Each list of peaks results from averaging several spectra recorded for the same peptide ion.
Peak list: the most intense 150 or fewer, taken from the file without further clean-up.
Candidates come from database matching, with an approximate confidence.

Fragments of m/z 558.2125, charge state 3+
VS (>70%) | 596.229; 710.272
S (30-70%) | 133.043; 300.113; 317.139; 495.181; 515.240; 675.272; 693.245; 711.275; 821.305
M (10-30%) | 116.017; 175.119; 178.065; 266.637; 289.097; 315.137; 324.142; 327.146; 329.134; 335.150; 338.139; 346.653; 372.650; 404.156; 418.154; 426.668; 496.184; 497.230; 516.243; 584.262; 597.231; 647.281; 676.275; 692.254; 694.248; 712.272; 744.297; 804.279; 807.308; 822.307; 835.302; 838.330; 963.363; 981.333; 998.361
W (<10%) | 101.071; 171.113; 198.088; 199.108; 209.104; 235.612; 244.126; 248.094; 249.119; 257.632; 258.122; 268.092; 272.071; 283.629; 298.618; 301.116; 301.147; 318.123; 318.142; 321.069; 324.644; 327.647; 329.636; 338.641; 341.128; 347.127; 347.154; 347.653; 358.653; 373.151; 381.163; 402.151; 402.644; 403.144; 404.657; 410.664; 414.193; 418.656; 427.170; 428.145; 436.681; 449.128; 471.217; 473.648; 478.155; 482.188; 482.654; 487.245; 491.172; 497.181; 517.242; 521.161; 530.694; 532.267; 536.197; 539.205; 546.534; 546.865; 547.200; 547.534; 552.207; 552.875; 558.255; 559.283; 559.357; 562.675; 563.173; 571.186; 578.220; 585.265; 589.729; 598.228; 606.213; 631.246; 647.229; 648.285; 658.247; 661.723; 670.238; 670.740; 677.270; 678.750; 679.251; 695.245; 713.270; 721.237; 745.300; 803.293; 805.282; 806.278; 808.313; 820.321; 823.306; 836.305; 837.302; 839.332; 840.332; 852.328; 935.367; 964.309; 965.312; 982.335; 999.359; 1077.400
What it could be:
  C[Carbamidomethyl]RPTC[Carbamidomethyl]C[Carbamidomethyl]QNTC[Carbamidomethyl]C[Carbamidomethyl]R (confident, 99%)
Mods: carbamidomethylation on C1, carbamidomethylation on C5, carbamidomethylation on C6, carbamidomethylation on C10 and carbamidomethylation on C11; Elemental formula: C59H101N25O22S5; Bond coverage: 10 of 11; Protein: Keratin-associated protein 9-2 (KRTAP9-2, Q9BYQ4); Protein's organism: Homo sapiens; Order not shown by the fragments: C1-R2
Matched peaks: [(710.272, "y5+"), (596.229, "y4+"), (675.272, "b5+"), (515.240, "b4+"), (133.043, "a1+"), (495.181, "y3+"), (317.139, "b2+"), (693.245, "y5-NH3+"), (821.305, "y6-NH3+"), (300.113, "b2-NH3+"), (711.275, "y5+ isotope"), (335.150, "y2+"), (838.330, "y6+"), (835.302, "b6+"), (676.275, "b5+ isotope"), (597.231, "y4+ isotope"), (338.139, "b5++"), (497.230, "b4-H2O+"), (175.119, "y1+"), (647.281, "a5+"), (712.272, "y5+ 2nd isotope"), (694.248, "y5-NH3+ isotope"), (418.154, "b6++"), (516.243, "b4+ isotope"), (329.134, "b5-H2O++"), (822.307, "y6-NH3+ isotope"), (963.363, "b7+"), (807.308, "a6+"), (496.184, "y3+ isotope"), (998.361, "y7+"), (289.097, "int C[Carbamidomethyl]Q"), (981.333, "y7-NH3+"), (487.245, "a4+"), (677.270, "b5+ 2nd isotope"), (839.332, "y6+ isotope"), (836.305, "b6+ isotope"), (491.172, "y7-NH3++"), (482.188, "b7++"), (101.071, "immonium Q"), (598.228, "y4+ 2nd isotope"), (318.142, "b2+ isotope"), (478.155, "y3-NH3+"), (820.321, "y6-H2O+"), (670.238, "y10-NH3++"), (298.618, "y4++"), (823.306, "y6-NH3+ 2nd isotope"), (338.641, "b5++ isotope"), (321.069, "int C[Carbamidomethyl]C[Carbamidomethyl]"), (318.123, "y2-NH3+"), (497.181, "y3+ 2nd isotope"), (695.245, "y5-NH3+ 2nd isotope"), (410.664, "y6-H2O++"), (418.656, "b6++ isotope"), (935.367, "a7+"), (999.359, "y7+ isotope"), (578.220, "y4-H2O+"), (982.335, "y7-NH3+ isotope"), (678.750, "y10++"), (647.229, "int PTC[Carbamidomethyl]C[Carbamidomethyl]Q"), (670.740, "y10-NH3++ isotope"), (589.729, "b9++"), (837.302, "b6+ 2nd isotope"), (171.113, "int PT-CO"), (539.205, "b8++"), (571.186, "y8-NH3++"), (840.332, "y6+ 2nd isotope"), (648.285, "a5+ isotope"), (552.207, "precursor-H2O+++"), (449.128, "int C[Carbamidomethyl]C[Carbamidomethyl]Q"), (258.122, "b4++"), (808.313, "a6+ isotope"), (679.251, "y10++ isotope"), (347.127, "y5-NH3++"), (517.242, "b4+ 2nd isotope"), (563.173, "int C[Carbamidomethyl]C[Carbamidomethyl]QN"), (249.119, "b4-H2O++"), (329.636, "b5-H2O++ isotope"), (301.116, "b2-NH3+ isotope"), (530.694, "b8-NH3++"), (658.247, "b5-NH3+"), (1077.400, "b8+"), (248.094, "y3++"), (199.108, "int PT"), (713.270, "y5+ 3rd isotope"), (403.144, "int C[Carbamidomethyl]QN"), (414.193, "b3+")]

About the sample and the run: organism=Homo sapiens. The spectra were recorded with HCD fragmentation.